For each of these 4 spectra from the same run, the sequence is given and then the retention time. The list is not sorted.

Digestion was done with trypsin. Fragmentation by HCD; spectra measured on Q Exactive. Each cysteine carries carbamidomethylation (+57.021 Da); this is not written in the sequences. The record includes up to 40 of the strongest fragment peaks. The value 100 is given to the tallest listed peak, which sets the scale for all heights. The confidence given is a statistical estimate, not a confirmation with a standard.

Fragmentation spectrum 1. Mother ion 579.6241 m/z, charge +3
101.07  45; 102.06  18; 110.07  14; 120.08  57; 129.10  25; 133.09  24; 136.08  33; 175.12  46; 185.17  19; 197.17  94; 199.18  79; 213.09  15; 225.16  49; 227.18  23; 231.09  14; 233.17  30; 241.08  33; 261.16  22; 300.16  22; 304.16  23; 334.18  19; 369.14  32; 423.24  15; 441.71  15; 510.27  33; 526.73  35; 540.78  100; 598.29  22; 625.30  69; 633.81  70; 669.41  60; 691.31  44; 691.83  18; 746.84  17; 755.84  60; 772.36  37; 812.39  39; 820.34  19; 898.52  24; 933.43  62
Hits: {"ILEDAN(deam)GYRDEVVSR": "99%"}
Interpreted peaks: Imm-E at 102.06, Imm-Y at 136.08, y1+ at 175.12, a2+ at 199.18, b2+ at 227.18, y9++ at 540.78, y10++ at 598.29, y11-NH3++ at 625.30, y11++ at 633.81, y13-H2O++ at 746.84, y13++ at 755.84, y14++ at 812.39
Elution time: 43.1 minutes

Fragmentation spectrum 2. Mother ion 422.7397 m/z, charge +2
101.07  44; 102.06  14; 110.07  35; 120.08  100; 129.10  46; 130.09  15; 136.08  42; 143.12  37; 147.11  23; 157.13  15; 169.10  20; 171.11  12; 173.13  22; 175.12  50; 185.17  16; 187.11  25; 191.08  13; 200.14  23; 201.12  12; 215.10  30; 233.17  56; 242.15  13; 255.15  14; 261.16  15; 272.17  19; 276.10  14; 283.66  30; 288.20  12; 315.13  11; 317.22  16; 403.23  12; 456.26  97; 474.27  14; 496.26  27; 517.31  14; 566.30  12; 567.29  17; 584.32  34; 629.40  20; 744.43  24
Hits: {"FLQPSPR": "95%"}
Interpreted peaks: Imm-Q at 101.07, Imm-F at 120.08, y1+ at 175.12, a2+ at 233.17, internal-LQ at 242.15, y2-NH3+ at 255.15, b2+ at 261.16, y2+ at 272.17, y5-H2O++ at 283.66, y4+ at 456.26, y5-H2O+ at 566.30, y5-NH3+ at 567.29, y5+ at 584.32
Elution time: 31.3 minutes

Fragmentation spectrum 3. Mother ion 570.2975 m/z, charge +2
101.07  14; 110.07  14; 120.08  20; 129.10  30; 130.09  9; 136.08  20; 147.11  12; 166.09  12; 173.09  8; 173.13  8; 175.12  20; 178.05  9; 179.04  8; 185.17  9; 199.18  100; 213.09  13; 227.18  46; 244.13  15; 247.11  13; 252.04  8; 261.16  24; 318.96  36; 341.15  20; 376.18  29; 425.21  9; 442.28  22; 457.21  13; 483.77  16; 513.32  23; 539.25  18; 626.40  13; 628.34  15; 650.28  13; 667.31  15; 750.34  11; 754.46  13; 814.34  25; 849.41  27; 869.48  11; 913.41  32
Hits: {"LIVM(ox)QYN(deam)GGK": "99%"}
Interpreted peaks: Imm-Q at 101.07, y1-H2O+ at 129.10, y1-NH3+ at 130.09, Imm-Y at 136.08, y1+ at 147.11, a2+ at 199.18, b2+ at 227.18, y3-NH3+ at 244.13, internal-VM(ox) at 247.11, y3+ at 261.16, y4+ at 376.18, y8-CH4SO++ at 425.21, y8++ at 457.21, y5+ at 539.25, y6-NH3+ at 650.28, y6+ at 667.31, y7+ at 814.34, y8-CH4SO+ at 849.41, y8+ at 913.41
Elution time: 36.5 minutes

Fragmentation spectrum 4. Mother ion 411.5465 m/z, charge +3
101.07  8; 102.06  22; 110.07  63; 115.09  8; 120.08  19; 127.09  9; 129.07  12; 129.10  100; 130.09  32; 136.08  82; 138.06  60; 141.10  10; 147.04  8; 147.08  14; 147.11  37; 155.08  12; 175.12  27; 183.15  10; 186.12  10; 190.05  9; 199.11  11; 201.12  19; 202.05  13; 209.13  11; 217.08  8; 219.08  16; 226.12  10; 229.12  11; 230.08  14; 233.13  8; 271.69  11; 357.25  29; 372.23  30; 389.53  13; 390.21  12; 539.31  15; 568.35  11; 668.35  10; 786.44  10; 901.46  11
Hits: {"AM(ox)LDEN(deam)GKPIK": "95%"}
Interpreted peaks: Imm-E at 102.06, y1-H2O+ at 129.10, y1-NH3+ at 130.09, y1+ at 147.11, b2-CH4SO+ at 155.08, b2+ at 219.08, y5++ at 271.69, y3+ at 357.25, p-CH4SO+++ at 390.21, y7+ at 786.44, y8+ at 901.46
Elution time: 25.0 minutes